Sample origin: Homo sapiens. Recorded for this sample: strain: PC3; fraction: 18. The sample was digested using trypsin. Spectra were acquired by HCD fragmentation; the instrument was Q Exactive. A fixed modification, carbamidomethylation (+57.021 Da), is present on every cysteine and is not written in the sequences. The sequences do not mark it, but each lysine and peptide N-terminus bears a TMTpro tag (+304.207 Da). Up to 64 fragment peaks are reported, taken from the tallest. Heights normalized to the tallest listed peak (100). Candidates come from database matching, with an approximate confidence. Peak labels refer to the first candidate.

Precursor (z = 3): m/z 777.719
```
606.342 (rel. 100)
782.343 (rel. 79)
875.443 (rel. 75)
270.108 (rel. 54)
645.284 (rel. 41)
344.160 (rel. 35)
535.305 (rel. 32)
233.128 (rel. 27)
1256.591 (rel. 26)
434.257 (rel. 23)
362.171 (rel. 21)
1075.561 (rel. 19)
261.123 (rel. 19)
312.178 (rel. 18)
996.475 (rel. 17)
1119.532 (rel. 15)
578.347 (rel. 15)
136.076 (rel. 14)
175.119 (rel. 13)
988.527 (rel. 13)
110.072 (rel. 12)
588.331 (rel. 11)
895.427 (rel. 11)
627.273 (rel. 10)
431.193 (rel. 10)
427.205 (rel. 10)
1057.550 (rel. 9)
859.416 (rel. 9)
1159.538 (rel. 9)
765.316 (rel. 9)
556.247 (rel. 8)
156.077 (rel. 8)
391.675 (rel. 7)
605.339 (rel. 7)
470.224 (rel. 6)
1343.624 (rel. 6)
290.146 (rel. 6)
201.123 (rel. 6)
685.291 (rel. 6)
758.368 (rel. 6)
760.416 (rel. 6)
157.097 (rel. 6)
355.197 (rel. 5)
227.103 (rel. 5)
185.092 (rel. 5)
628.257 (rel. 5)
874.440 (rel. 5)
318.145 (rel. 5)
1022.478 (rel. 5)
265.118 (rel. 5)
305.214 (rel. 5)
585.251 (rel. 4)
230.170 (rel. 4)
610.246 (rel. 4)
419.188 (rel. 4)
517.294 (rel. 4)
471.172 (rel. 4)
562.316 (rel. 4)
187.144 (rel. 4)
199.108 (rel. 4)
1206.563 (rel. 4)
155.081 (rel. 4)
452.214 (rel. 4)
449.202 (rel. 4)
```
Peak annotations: 156.077: y1+; 312.178: y2+; 427.205: y3+; 556.247: y4+; 685.291: y5+; 782.343: y6+; 391.675: y6++; 895.427: y7+; 996.475: y8+; 1159.538: y9+; 1256.591: y10+; 1343.624: y11+; 434.257: b1+; 535.305: b2+; 606.342: b3+; 760.416: b5+; 875.443: b6+; 988.527: b7+; 1075.561: b8+; 765.316: y6-NH3+; 517.294: b2-H2O+; 588.331: b3-H2O+; 1057.550: b8-H2O+; 578.347: a3+; 155.081: internal-PG; 157.097: internal-SP-CO; 185.092: internal-SP; 199.108: internal-PE-CO; 201.123: internal-IS; 227.103: internal-PE; 233.128: internal-PY-CO; 261.123: internal-PY; 265.118: internal-YT; 270.108: internal-PGD; 344.160: internal-PYT-H2O; 362.171: internal-PYT; 449.202: internal-SPYT; 470.224: internal-PGDIS; 471.172: internal-PEED; 627.273: internal-PEEDR; 110.072: imm H; 136.076: imm Y; 305.214: tag ion
Top candidate: ETAPGDISPYTIPEEDRH
Confidence: high
Calculated monoisotopic mass: 2330.1351 Da; Explained intensity: 82%; Bonds covered: 16 of 17; Organism: Homo sapiens; Order not shown by the fragments: P4-G5